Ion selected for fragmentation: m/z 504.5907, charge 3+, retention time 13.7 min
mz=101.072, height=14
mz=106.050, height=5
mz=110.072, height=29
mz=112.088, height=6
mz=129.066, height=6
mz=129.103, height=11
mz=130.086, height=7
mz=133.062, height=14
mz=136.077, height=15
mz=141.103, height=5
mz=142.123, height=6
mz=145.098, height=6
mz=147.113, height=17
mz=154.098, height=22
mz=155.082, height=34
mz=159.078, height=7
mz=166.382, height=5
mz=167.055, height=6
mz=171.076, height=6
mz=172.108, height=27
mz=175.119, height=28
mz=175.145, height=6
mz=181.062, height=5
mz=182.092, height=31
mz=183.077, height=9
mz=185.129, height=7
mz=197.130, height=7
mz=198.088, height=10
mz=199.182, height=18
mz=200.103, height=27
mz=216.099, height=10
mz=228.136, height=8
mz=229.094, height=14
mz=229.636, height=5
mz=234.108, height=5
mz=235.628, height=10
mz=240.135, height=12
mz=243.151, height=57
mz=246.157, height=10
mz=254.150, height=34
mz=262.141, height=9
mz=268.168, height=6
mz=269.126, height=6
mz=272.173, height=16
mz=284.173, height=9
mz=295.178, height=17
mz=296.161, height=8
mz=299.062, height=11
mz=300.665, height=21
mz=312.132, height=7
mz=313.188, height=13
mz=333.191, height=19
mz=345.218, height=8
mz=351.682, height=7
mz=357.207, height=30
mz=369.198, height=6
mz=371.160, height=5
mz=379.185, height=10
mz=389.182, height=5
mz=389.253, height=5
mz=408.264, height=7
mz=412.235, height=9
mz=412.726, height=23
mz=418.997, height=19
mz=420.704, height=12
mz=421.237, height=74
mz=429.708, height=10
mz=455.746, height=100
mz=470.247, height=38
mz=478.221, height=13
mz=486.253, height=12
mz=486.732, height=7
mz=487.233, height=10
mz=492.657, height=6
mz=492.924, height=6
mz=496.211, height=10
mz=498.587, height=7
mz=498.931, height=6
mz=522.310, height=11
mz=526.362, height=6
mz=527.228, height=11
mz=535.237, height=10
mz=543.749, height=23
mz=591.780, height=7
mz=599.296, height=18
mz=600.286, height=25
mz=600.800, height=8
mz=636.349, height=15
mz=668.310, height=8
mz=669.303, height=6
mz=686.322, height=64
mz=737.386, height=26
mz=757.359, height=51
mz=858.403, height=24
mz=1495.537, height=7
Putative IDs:
- QAILNNTASEHSAR (0.99)
Modified residues: none; Formula: C61H102N22O23; Calculated monoisotopic mass: 1510.7488 Da; Bonds covered: 12 of 13; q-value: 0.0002; Observed mass: 1510.750 Da
Fragment ions:
  175.119 y1
  246.157 y2
  333.191 y3
  470.247 y4
  235.628 y4++
  599.296 y5
  686.322 y6
  757.359 y7
  379.185 y7++
  858.403 y8
  429.708 y8++
  486.732 y9++
  543.749 y10++
  600.286 y11++
  200.103 b2
  313.188 b3
  668.310 y6-H2O
  669.303 y6-NH3
  420.704 y8-H2O++
  478.221 y9-NH3++
  535.237 y10-NH3++
  591.780 y11-NH3++
  182.092 b2-H2O
  183.077 b2-NH3
  295.178 b3-H2O
  296.161 b3-NH3
  408.264 b4-H2O
  522.310 b5-H2O
  636.349 b6-H2O
  737.386 b7-H2O
  101.072 a1
  172.108 a2
  498.587 precursor-H2O+++
  159.078 internal AS
  185.129 internal AI
  198.088 internal NT-H2O
  216.099 internal NT
  228.136 internal LN
  229.094 internal NN
  110.072 imm(H)
  112.088 imm(R-NH3)

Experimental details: Proteins were digested with trypsin. Acquired on Q Exactive HF with HCD.